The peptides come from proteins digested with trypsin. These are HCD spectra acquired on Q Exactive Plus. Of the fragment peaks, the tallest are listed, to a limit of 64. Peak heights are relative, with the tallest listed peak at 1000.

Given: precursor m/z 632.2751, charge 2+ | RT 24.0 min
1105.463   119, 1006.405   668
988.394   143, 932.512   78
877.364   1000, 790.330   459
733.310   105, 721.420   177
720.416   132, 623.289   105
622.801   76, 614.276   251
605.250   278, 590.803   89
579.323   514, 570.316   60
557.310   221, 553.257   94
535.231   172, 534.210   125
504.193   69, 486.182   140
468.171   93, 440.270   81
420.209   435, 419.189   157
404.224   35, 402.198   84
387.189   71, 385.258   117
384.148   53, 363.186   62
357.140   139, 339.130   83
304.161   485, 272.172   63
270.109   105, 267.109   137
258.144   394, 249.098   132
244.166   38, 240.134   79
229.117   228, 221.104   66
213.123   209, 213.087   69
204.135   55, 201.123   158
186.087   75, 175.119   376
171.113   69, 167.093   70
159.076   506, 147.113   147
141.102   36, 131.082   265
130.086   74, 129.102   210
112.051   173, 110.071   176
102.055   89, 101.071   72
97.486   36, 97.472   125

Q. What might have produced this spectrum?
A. SAVESGQADDER
Estimated probability: 99%
Not ruled out: nothing close

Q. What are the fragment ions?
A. 175.119: y1 | 304.161: y2 | 419.189: y3 | 534.210: y4 | 605.250: y5 | 733.310: y6 | 790.330: y7 | 877.364: y8 | 1006.405: y9 | 1105.463: y10 | 159.076: b2 | 258.144: b3 | 387.189: b4 | 988.394: y9-H2O | 240.134: b3-H2O | 131.082: a2 | 171.113: internal AV | 186.087: internal GQ | 201.123: internal VE-CO | 229.117: internal VE | 101.071: immonium Q | 102.055: immonium E

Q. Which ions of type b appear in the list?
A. b2, b3 and b4.

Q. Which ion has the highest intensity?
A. The peak at m/z 877.364 is the ion y8, which here means the last 8 residues (SGQADDER), charge 1+.